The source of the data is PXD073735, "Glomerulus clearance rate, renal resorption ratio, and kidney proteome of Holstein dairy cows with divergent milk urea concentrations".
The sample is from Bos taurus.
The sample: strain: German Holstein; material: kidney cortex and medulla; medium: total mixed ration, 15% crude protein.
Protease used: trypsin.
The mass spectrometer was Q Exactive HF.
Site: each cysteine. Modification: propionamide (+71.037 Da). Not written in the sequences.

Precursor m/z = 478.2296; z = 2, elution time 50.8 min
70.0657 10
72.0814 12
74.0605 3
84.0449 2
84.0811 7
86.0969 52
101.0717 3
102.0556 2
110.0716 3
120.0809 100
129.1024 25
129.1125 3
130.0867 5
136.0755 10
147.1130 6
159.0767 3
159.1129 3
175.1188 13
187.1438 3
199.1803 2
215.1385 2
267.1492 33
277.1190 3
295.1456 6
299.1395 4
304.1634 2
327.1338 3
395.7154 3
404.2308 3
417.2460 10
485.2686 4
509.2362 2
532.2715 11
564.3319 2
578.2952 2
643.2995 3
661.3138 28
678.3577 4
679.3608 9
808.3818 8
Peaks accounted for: 175.1188 = y1, 304.1634 = y2, 417.2460 = y3, 532.2715 = y4, 661.3138 = y5, 808.3818 = y6, 295.1456 = b2, 643.2995 = y5-H2O, 267.1492 = a2, 277.1190 = int. FE, 84.0449 = imm E-H2O, 86.0969 = imm L/I, 102.0556 = imm E, 120.0809 = imm F, 129.1125 = imm R
Candidate sequences:
1. FFEDLER [confident]
Modified residues: none; Calculated monoisotopic mass: 954.4447 Da; Cleavages seen: 6 of 6; Residues the ladder does not order: none